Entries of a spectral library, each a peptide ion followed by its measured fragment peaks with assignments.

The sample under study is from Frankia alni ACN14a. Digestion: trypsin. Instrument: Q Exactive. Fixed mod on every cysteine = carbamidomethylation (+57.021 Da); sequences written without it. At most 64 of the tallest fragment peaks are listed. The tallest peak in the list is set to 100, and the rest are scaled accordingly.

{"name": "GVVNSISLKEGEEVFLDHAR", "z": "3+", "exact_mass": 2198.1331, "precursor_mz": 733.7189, "m_z": [157.0973, 169.0968, 175.1194, 187.0712, 201.1237, 211.1441, 214.1184, 215.1388, 243.1349, 256.1656, 298.0985, 302.0976, 383.2149, 400.2302, 401.1660, 422.7373, 479.2773, 498.2527, 499.3060, 543.8004, 545.2949, 570.3370, 611.3283, 618.2995, 627.3633, 641.3733, 651.3258, 674.3005, 709.8145, 712.4124, 713.4070, 715.3622, 731.3865, 743.8798, 758.3953, 771.8943, 815.4152, 816.4365, 827.4391, 830.3929, 844.4697, 857.4706, 871.9612, 884.4622, 886.9323, 915.4748, 922.4517, 957.5500, 958.4985, 963.9819, 972.4918, 986.5060, 993.4966, 1013.5041, 1018.5527, 1022.0187, 1086.6021, 1087.5829, 1089.5780, 1112.5670, 1168.6890, 1172.5647, 1301.6119, 1429.7144], "h": [35, 13, 46, 17, 22, 14, 21, 13, 14, 14, 19, 14, 58, 100, 16, 29, 22, 35, 38, 49, 17, 73, 36, 21, 23, 66, 47, 21, 26, 46, 20, 21, 52, 14, 77, 15, 38, 15, 47, 41, 79, 22, 20, 21, 21, 23, 18, 34, 17, 16, 39, 19, 20, 66, 14, 14, 32, 18, 14, 16, 28, 33, 28, 17], "assignment": ["b2", "", "y1", "", "", "", "", "", "", "b3", "", "", "y3", "", "", "", "", "", "", "", "", "", "y5", "", "", "", "", "", "", "", "", "y12(2+)", "", "", "y6", "y13(2+)", "y14(2+)", "", "", "", "", "y7", "y15(2+)", "", "", "y16(2+)", "", "", "", "y17-NH3(2+)", "y17(2+)", "y8", "", "y18-NH3(2+)", "", "y18(2+)", "", "", "", "", "", "y10", "y11", "y12"]}
Conf.: almost certain

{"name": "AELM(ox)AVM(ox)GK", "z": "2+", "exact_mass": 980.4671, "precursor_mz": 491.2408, "m_z": [70.0659, 72.0815, 74.0607, 84.0453, 84.0813, 86.0971, 91.0578, 102.0554, 110.0714, 128.1074, 129.1024, 147.1129, 155.0815, 157.1343, 158.0929, 169.1342, 173.0923, 173.1284, 175.1193, 180.1020, 183.1128, 197.1286, 201.0871, 201.1231, 204.1346, 215.1398, 261.1266, 287.1717, 302.6601, 314.1710, 318.1485, 334.6576, 343.2090, 351.1697, 359.2027, 372.1576, 386.2393, 391.2007, 404.2272, 414.7166, 441.2323, 443.1959, 445.9009, 450.2366, 457.2777, 459.2411, 471.2505, 473.2345, 482.3061, 521.2754, 533.2678, 540.3143, 542.3103, 604.3121, 635.3377, 635.8375, 641.3751, 648.2950, 653.4016, 668.3099, 685.8594, 712.4082, 717.3971, 781.3931], "h": [11, 47, 9, 6, 8, 96, 7, 21, 8, 12, 15, 8, 26, 8, 8, 6, 94, 23, 34, 24, 6, 8, 100, 10, 19, 6, 13, 12, 11, 14, 11, 11, 51, 40, 28, 12, 6, 28, 12, 14, 11, 6, 7, 24, 22, 9, 8, 7, 7, 54, 13, 10, 7, 35, 9, 11, 10, 22, 12, 34, 9, 16, 27, 16], "assignment": ["", "V immonium", "", "E-H2O immonium", "K-NH3 immonium", "L/I immonium", "", "E immonium", "", "", "y1-H2O", "y1", "", "", "", "", "a2", "", "", "", "", "", "b2", "", "y2", "", "int LM(ox)", "y3-CH4SO", "y6-CH4SO(2+)", "b3", "int M(ox)AV", "y6(2+)", "", "y3", "y7-CH4SO(2+)", "", "y4-CH4SO", "y7(2+)", "", "", "", "b4-H2O", "", "y4", "y5-CH4SO", "prec-CH4SO(2+)", "", "", "", "y5", "", "", "", "y6-CH4SO", "", "", "", "", "", "y6", "", "", "y7-CH4SO", "y7"]}
Conf.: almost certain

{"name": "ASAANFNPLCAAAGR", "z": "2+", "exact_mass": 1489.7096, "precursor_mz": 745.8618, "m_z": [110.0717, 120.0810, 129.1025, 136.0760, 141.0661, 143.0813, 159.0748, 167.0814, 173.0922, 175.1190, 183.1496, 186.0872, 187.1421, 211.0715, 211.1438, 212.1031, 230.1136, 232.1407, 234.1216, 257.1242, 262.1188, 273.1542, 301.1503, 303.1771, 309.1192, 333.1534, 370.1713, 374.2149, 380.1559, 398.1670, 408.2135, 412.2555, 415.1945, 445.2523, 448.2085, 456.1835, 499.2269, 517.2405, 534.2630, 544.2475, 545.2357, 562.2630, 566.3192, 605.2819, 614.2570, 635.3076, 642.2534, 713.8938, 718.3648, 727.3782, 728.3682, 748.3959, 798.3920, 808.5007, 815.4193, 817.4147, 849.4405, 912.4365, 929.4621, 940.4327, 1037.6019, 1076.5309, 1190.5750, 1261.6052], "h": [5, 6, 6, 5, 5, 4, 7, 4, 4, 19, 6, 6, 3, 4, 5, 25, 13, 8, 3, 6, 8, 4, 6, 9, 4, 3, 6, 8, 5, 13, 6, 13, 5, 10, 4, 4, 3, 5, 3, 3, 4, 5, 6, 15, 3, 6, 3, 6, 5, 5, 5, 4, 3, 6, 100, 3, 5, 4, 49, 3, 4, 27, 19, 6], "assignment": ["", "F immonium", "", "", "b2-H2O", "int AA", "b2", "", "", "y1", "int PL-CO", "int AN", "", "", "int PL", "b3-H2O", "b3", "y2", "int NF-CO", "int AAN", "int NF", "a4", "b4", "y3", "", "int ANF", "", "y4", "", "b5-NH3", "y8(2+)", "", "b5", "y5", "", "", "", "", "", "b6-H2O", "b6-NH3", "b6", "", "y6", "", "", "", "", "y7", "", "", "", "y8-NH3", "", "y8", "", "", "y9-NH3", "y9", "", "", "y10", "y11", "y12"]}
Conf.: almost certain